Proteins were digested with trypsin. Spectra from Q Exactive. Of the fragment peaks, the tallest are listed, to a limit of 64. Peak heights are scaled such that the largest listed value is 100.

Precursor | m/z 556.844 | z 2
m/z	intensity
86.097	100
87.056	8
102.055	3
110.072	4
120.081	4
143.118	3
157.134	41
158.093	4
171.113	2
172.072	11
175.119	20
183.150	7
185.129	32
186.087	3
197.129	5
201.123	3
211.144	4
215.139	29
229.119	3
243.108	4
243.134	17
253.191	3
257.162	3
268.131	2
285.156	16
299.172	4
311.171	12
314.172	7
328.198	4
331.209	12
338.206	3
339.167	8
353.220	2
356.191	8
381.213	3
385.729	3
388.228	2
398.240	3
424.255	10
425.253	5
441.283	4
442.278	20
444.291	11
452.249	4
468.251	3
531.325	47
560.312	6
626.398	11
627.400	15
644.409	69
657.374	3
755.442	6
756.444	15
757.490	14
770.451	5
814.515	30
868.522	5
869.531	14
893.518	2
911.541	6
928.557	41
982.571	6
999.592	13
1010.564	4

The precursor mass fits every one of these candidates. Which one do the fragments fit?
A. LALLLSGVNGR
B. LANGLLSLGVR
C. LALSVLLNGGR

B. The counts of b and y ions that match are 4 for A, 12 for B and 4 for C.

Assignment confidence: firm, 99%
Peak annotations:
L/I immonium 86.097
N immonium 87.056
GL-CO internal 143.118
a2 157.134
y1-NH3 158.093
GL internal 171.113
NG internal 172.072
y1 175.119
b2 185.129
AN internal 186.087
LS internal 201.123
ANG internal 243.108
y2-NH3 257.162
NGL internal 285.156
b3 299.172
a4 328.198
y3 331.209
b4-NH3 339.167
b4 356.191
NGLL internal 398.240
y4 444.291
b5-NH3 452.249
y5 531.325
y6-H2O 626.398
y6 644.409
y7 757.490
y8 814.515
y9 928.557
y10-NH3 982.571
y10 999.592